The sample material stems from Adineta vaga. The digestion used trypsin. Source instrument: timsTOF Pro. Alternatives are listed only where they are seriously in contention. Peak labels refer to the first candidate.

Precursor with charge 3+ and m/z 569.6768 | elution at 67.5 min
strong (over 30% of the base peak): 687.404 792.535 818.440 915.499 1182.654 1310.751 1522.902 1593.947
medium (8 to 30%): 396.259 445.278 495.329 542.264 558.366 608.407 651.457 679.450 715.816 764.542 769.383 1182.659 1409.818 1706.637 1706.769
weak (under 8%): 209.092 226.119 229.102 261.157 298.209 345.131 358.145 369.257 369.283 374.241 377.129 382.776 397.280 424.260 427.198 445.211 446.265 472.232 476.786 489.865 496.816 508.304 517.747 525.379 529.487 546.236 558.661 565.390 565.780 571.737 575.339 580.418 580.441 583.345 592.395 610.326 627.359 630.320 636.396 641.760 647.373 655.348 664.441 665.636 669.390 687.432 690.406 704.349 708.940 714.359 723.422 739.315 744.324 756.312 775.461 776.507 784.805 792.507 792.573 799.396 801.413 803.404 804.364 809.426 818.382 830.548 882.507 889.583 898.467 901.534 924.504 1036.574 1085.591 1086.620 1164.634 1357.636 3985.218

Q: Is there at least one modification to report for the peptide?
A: No, there is none to report.

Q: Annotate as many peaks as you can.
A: 261.157: y2, 374.241: y3, 445.278: y4, 558.366: y5, 687.404: y6, 818.440: y7, 915.499: y8, 1085.591: y10, 1182.654: y11, 1310.751: y12, 1409.818: y13, 1522.902: y14, 508.304: y14³⁺, 1593.947: y15, 298.209: b3, 397.280: b4, 525.379: b5, 679.450: b7, 792.535: b8, 889.583: b9, 575.339: b11²⁺, 669.390: y6-H2O, 801.413: y7-NH3, 898.467: y8-NH3, 1164.634: y11-H2O, 647.373: y12-NH3²⁺, 369.283: a4, 651.457: a7, 764.542: a8, 229.102: PM internal, 358.145: PME internal, 396.259: KPGI internal, 445.211: MEIA internal, 542.264: PMEIA internal, 655.348: PMEIAL internal

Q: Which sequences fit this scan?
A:
  IAIVKPGIPMEIALNK (0.99)